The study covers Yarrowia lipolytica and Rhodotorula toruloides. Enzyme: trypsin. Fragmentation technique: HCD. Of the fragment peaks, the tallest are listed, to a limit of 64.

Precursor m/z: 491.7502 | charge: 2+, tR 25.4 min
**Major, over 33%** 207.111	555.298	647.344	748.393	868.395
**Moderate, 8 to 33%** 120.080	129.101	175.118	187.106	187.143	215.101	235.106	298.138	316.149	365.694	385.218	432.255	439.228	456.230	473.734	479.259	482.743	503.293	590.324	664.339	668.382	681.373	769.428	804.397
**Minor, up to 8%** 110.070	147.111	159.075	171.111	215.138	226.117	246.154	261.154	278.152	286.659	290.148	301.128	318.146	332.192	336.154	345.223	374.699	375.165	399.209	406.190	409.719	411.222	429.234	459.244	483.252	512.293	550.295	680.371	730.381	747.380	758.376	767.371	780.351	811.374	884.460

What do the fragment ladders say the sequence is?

Converting the precursor at m/z 491.7502 (2+) to neutral mass gives 981.486 Da.

y series | from C-terminus | start H2O + H+ (19.018):
y1 175.118: +156.100 = R
y2 246.154: +71.036 = A
y3 345.223: +99.069 = V
y4 432.255: +87.032 = S
y5 503.293: +71.038 = A
y6 590.324: +87.031 = S
y7 647.344: +57.020 = G
y8 748.393: +101.049 = T
MH+ minus the last y ion: 234.10 = maybe A + Y, or F + S, or H + P; order not shown

b series, read from the N-terminus, starting from a proton (1.007):
b2 235.106: +234.099 = maybe A + Y, or F + S, or H + P; order not shown
b3 336.154: +101.048 = T

Combined: [234.099 Da]TGSASVAR. These steps give only the mass of each gap.

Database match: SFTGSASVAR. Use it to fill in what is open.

SF weighs 234.100, for the gap of 234.099.
The whole peptide comes to 981.488 Da, against 981.486 measured.

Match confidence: near certain
Marked peaks:
120.080,imm. F
159.075,internal TG
171.111,internal VA
175.118,y1
187.106,internal SV
207.111,a2
235.106,b2
246.154,y2
286.659,y6-H2O^2+
318.146,b3-H2O
336.154,b3
345.223,y3
365.694,y8-H2O^2+
374.699,y8^2+
375.165,b4-H2O
432.255,y4
439.228,y9-H2O^2+
482.743,prec-H2O^2+
503.293,y5
590.324,y6
647.344,y7
730.381,y8-H2O
748.393,y8
Further peaks fit a co-eluting peptide: DVTIVGHSR, charge 2, m/z 492.27; its peaks: b2 215.101, b3 316.149, y3 399.209, b4 429.234, y4 456.230, y5 555.298, y6 668.382, y7 769.428